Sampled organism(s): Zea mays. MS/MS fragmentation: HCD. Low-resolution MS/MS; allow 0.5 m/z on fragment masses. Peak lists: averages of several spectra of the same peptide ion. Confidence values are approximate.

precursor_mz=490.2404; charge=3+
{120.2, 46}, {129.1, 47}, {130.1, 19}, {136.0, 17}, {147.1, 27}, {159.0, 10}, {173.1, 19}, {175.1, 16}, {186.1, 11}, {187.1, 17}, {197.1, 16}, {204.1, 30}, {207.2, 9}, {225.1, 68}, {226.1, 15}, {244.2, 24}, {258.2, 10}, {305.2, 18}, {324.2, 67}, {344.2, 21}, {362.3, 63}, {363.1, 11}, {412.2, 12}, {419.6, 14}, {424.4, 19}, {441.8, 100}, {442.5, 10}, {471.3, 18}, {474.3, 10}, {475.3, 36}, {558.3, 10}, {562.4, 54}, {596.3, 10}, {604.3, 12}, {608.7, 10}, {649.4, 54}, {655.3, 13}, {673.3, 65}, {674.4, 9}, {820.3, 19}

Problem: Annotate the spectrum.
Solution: 147.1 [y1], 204.1 [y2], 305.2 [y3], 362.3 [y4], 475.3 [y5], 562.4 [y6], 649.4 [y7], 225.1 [b2], 324.2 [b3], 471.3 [b4], 558.3 [b5], 673.3 [b6], 820.3 [b7], 129.1 [y1-H2O], 187.1 [y2-NH3], 344.2 [y4-H2O], 207.2 [b2-H2O], 655.3 [b6-H2O], 197.1 [a2], 120.2 [immonium F], 363.1 [y4 isotope], 674.4 [b6 isotope]

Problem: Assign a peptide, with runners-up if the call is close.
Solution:
- SHVFSDFSSLGTGK, probability 99%